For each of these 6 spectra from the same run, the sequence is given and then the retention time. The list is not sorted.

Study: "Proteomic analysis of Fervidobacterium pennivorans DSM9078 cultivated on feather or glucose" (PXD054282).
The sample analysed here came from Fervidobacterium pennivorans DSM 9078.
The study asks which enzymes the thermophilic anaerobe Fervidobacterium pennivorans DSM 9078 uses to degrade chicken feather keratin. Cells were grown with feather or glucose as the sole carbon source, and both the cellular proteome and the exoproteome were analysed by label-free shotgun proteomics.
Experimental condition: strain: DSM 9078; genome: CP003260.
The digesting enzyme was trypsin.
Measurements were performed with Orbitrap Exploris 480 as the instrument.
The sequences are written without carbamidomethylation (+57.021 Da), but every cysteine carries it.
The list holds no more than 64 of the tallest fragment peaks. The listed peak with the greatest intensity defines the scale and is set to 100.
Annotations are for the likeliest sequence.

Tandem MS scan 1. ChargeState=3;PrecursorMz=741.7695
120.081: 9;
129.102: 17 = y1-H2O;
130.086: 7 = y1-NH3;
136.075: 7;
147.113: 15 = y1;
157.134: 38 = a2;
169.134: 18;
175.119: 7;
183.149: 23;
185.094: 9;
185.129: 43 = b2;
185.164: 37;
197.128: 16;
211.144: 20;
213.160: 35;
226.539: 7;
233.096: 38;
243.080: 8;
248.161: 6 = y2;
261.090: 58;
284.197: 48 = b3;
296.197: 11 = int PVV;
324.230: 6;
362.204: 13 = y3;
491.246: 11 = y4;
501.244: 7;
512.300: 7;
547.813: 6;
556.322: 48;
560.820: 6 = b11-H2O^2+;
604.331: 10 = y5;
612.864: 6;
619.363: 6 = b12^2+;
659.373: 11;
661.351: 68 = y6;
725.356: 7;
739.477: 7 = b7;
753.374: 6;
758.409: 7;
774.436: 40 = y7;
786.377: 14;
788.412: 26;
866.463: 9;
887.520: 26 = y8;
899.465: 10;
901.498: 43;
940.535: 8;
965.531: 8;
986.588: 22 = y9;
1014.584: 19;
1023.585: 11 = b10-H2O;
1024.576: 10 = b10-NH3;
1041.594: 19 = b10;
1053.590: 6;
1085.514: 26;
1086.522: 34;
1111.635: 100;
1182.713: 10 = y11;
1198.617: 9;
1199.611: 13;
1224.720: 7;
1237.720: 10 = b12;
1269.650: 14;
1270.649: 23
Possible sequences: {"ALVLDKVSNTPVVLLGIENTK": 0.99}
RT (min): 85.7

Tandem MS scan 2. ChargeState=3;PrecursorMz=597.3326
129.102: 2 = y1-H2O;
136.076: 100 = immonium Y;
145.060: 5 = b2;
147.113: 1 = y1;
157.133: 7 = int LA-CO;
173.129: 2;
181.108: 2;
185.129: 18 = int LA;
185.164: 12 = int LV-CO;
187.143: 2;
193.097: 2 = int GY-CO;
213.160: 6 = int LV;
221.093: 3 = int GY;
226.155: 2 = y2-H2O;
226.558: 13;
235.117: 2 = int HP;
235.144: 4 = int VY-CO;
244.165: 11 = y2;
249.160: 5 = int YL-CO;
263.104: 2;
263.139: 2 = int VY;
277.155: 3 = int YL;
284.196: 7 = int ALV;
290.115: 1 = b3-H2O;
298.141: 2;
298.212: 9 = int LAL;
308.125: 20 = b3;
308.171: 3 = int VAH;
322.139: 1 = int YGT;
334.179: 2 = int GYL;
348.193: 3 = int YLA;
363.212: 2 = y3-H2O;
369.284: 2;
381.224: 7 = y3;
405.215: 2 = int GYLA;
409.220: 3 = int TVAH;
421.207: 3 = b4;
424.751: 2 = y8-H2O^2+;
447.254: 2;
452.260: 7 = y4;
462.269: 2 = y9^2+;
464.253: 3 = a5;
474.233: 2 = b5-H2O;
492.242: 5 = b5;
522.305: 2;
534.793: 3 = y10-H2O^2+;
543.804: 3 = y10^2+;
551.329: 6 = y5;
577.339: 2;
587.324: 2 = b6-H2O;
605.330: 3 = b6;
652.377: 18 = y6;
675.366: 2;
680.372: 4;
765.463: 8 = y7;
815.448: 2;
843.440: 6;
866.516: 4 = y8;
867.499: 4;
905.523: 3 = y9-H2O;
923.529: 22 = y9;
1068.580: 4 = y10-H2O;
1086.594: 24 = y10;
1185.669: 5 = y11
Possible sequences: {"SGYLALVYGTLTVAHPK": 0.99}
RT (min): 84.1

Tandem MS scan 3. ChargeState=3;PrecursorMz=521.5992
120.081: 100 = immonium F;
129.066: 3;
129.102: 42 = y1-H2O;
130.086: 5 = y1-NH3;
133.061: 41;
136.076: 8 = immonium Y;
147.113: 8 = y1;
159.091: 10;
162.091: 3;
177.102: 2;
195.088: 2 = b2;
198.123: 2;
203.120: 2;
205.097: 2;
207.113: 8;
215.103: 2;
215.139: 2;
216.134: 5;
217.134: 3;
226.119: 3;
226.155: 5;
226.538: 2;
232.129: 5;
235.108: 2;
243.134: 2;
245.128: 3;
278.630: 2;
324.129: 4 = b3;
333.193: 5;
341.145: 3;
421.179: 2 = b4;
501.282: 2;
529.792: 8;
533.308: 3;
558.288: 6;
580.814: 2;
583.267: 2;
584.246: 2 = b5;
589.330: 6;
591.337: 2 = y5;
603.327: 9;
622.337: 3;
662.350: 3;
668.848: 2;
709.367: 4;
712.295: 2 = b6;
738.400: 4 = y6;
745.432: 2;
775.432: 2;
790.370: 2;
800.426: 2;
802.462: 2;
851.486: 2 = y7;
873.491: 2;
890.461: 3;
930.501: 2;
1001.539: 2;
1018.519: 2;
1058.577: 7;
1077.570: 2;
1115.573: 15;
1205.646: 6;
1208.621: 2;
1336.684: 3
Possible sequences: {"GHEPYQIFTETLK": 0.99}
Probably co-isolated: FSSKPQDIESLWK, charge 3, m/z 522.27; its peaks: 235.108 (b2) | 333.193 (y2) | 533.308 (y4) | 662.350 (y5) | 775.432 (y6) | 790.370 (b7) | 890.461 (y7) | 1018.519 (y8) | 1115.573 (y9)
RT (min): 64.0

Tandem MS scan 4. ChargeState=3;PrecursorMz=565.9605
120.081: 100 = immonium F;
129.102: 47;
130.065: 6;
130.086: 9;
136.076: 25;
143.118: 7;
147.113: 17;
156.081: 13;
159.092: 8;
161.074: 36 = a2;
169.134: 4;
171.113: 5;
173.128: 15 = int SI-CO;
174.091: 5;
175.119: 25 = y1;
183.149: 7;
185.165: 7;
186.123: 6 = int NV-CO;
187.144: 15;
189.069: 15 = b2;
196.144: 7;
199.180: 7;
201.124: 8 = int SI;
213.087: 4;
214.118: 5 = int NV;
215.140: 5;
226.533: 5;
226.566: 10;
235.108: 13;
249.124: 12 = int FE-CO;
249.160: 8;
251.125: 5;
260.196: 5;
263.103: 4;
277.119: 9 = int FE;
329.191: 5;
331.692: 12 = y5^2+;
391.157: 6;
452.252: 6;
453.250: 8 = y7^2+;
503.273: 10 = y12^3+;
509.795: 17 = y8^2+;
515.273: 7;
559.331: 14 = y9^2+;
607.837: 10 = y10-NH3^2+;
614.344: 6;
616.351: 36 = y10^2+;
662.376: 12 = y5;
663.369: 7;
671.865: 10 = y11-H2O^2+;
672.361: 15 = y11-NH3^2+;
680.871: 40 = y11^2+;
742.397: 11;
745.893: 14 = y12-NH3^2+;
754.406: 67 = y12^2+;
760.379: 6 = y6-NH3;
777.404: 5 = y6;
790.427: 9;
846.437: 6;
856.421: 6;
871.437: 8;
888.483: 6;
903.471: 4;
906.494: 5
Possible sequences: {"GMFENVLKDSIMRR": 0.99}
RT (min): 69.3

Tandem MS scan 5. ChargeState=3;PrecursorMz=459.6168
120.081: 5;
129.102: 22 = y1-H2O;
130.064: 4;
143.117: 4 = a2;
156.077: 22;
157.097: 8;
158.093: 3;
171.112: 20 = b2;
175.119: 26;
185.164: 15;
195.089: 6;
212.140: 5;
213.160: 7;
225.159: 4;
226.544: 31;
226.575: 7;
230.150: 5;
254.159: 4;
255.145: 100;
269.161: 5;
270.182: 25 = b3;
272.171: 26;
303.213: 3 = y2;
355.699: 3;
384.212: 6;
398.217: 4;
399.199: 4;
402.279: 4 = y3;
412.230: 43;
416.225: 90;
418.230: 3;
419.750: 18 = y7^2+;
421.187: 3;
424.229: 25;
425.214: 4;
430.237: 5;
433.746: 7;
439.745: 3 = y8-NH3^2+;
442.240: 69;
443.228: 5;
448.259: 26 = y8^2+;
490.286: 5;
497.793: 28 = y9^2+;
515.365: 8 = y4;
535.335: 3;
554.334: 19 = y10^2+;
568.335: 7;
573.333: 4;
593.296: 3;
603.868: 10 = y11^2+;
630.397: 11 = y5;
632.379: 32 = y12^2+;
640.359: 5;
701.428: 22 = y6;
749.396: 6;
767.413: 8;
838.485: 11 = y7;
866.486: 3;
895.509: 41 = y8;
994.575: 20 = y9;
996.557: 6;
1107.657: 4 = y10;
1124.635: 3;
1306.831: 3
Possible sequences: {"IGVIVGHADIVRK": 0.99}
RT (min): 34.1

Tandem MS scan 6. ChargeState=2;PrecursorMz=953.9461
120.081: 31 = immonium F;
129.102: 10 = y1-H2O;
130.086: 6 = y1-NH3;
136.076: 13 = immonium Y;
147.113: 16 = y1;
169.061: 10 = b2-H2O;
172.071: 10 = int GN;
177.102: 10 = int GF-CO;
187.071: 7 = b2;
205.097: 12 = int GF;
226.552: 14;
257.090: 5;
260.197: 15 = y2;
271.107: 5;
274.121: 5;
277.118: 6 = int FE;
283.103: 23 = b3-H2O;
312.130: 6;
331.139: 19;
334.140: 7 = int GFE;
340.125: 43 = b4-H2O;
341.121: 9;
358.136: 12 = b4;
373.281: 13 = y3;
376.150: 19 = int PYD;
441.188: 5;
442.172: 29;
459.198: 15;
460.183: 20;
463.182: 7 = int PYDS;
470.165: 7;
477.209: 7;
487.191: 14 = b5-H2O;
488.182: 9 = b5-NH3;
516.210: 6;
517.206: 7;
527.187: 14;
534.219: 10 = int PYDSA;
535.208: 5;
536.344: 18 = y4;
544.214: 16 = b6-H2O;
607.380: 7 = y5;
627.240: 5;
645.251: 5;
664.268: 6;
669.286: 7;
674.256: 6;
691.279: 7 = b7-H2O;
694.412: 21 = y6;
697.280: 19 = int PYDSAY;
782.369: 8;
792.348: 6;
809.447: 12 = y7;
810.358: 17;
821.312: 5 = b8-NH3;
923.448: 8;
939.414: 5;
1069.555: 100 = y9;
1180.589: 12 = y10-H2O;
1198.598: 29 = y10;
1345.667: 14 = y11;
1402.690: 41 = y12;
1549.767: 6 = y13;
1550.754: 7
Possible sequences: {"EGNGFGFEPYDSAYLLK": 0.99}
RT (min): 89.4